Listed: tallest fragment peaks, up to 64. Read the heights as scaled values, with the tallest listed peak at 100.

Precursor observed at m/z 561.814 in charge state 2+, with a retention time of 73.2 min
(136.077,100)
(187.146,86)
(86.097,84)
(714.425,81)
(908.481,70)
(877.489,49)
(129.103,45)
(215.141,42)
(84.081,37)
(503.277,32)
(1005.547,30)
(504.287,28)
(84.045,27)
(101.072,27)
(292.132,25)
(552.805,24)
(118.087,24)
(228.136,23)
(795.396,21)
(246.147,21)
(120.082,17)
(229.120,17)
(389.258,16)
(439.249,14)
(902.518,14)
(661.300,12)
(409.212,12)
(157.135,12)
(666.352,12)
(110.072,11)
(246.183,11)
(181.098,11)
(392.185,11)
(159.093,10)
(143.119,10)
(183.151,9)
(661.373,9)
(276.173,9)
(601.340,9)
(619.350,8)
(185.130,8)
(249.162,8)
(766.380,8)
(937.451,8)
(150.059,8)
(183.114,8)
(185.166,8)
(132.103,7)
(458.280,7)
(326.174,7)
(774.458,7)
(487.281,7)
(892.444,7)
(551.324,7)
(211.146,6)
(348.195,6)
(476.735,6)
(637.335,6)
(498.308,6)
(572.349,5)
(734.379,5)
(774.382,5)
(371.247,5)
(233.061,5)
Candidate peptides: {"KFIDPIYQV": 0.99}
Modified residues: none
Elemental formula: C55H83N11O14
Calculated mass: 1121.6121 Da
Intensity explained: 58%
Bonds covered: 7 of 8
Protein: RNA polymerase I-specific transcription initiation factor RRN3 (RRN3, Q9NYV6)
Protein positions: 572-580
Protein's organism: Homo sapiens
Peak annotations: imm Y 136.077, imm L/I 86.097, b6 714.425, b7 877.489, imm K-NH3 84.081, b8(2+) 503.277, b8 1005.547, b4 504.287, imm Q-NH3 84.045, imm Q 101.072, int. YQ 292.132, y1 118.087, y2-H2O 228.136, y2 246.147, imm F 120.082, y2-NH3 229.120, b3 389.258, b7(2+) 439.249, y3 409.212, y3-NH3 392.185, int. PI-CO 183.151, b2 276.173, b5 601.340, y5 619.350, int. IDP 326.174, int. PI 211.146, y6 734.379, b3-H2O 371.247
Probable second peptide in the scan: TLLEDGTFKV, charge 2, m/z 561.81; its peaks: b2 215.141, y2 246.183, y5 551.324, y6 666.352, y7 795.396, y8 908.481

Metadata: Sampled organism(s): Homo sapiens. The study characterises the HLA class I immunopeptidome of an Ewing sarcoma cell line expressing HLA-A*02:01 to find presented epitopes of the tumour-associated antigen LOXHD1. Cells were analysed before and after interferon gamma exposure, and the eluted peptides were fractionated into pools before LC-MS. Sample conditions: run type: fraction series; strain: SK-N-MC expressing HLA-A*02:01; material: cells; health: Ewing sarcoma; treatment: interferon gamma; dose: 100 IU/mL; time: 24 h; extract: HLA class I peptides (bb7.2 immunoprecipitation); fraction: 4. The spectra come from peptides that were not subjected to protease digestion. Fragment spectra were generated by HCD and measured on Orbitrap Fusion.